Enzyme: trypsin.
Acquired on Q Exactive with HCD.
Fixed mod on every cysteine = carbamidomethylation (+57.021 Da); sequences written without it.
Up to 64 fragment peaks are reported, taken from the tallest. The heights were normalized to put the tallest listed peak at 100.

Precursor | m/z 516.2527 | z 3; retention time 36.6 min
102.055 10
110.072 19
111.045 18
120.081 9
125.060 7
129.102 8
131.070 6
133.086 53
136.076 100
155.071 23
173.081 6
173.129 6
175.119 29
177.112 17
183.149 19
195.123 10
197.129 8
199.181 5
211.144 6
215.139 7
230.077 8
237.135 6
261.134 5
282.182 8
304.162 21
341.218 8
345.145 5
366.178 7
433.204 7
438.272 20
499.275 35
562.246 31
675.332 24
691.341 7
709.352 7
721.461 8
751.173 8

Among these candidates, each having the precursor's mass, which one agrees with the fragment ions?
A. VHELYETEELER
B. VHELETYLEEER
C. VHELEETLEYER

Answer: B
Looking at matched b and y ions, we get 5 for A, 8 for B and 5 for C.

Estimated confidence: 0.99
Matched peaks:
m/z 175.119: y1
m/z 304.162: y2
m/z 433.204: y3
m/z 562.246: y4
m/z 675.332: y5
m/z 237.135: b2
m/z 366.178: b3
m/z 709.352: b6
m/z 691.341: b6-H2O
m/z 102.055: immonium E
m/z 110.072: immonium H
m/z 136.076: immonium Y